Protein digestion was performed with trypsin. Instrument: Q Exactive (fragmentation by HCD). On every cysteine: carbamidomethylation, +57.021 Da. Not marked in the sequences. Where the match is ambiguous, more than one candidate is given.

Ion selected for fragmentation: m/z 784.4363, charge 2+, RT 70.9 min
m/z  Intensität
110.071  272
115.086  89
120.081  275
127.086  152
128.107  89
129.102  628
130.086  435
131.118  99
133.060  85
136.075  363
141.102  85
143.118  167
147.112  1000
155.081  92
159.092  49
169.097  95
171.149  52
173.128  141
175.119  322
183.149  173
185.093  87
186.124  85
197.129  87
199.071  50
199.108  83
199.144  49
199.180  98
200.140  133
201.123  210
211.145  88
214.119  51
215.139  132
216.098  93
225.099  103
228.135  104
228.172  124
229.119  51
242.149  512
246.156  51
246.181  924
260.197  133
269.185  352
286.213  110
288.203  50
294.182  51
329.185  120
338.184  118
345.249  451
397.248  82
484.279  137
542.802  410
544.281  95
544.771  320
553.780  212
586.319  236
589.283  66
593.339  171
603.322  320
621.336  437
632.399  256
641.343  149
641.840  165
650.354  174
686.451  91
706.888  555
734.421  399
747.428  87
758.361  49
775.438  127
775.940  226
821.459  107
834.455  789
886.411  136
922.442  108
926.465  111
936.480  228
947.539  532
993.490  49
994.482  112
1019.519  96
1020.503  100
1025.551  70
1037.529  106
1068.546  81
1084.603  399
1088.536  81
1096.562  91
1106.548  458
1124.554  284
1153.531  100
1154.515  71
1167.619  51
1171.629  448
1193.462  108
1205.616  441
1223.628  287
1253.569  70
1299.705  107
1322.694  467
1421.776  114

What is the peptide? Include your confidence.
1. (+42.01)-ILQSHISDTSVVVK | 0.85

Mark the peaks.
[(110.07, "imm(H)"), (128.11, "a1"), (129.10, "y1-H2O"), (130.09, "y1-NH3"), (147.11, "y1"), (171.15, "internal VV-CO"), (173.13, "internal IS-CO"), (199.14, "internal VV"), (201.12, "internal IS"), (216.10, "internal QS"), (225.10, "internal SH"), (228.17, "y2-H2O"), (242.15, "internal LQ"), (246.18, "y2"), (269.19, "b2"), (329.19, "internal LQS"), (338.18, "internal SHI"), (345.25, "y3"), (397.25, "b3"), (484.28, "b4"), (542.80, "y10^2"), (553.78, "b10-H2O^2"), (586.32, "y11^2"), (593.34, "a5"), (603.32, "b5-H2O"), (621.34, "b5"), (632.40, "y6"), (641.34, "y12-H2O^2"), (641.84, "y12-NH3^2"), (650.35, "y12^2"), (706.89, "y13^2"), (734.42, "b6"), (747.43, "y7"), (775.44, "precursor-H2O^2"), (775.94, "precursor-H2O^2 isotope"), (821.46, "b7"), (834.46, "y8"), (936.48, "b8"), (947.54, "y9"), (1019.52, "b9-H2O"), (1020.50, "b9-NH3"), (1037.53, "b9"), (1084.60, "y10"), (1096.56, "a10"), (1106.55, "b10-H2O"), (1124.55, "b10"), (1171.63, "y11"), (1205.62, "b11-H2O"), (1223.63, "b11"), (1299.71, "y12"), (1322.69, "b12"), (1421.78, "b13")]

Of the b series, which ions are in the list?
b2, b3, b4, b5, b6, b7, b8, b9, b10, b11, b12 and b13.

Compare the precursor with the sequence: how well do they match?
Since the calculated m/z is 784.4381, the error works out to -2.3 ppm.

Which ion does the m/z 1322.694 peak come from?
The ion b12 gives the peak at m/z 1322.694; it corresponds to the first 12 residues (ILQSHISDTSVV), charge 1+.

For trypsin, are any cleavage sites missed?
None present.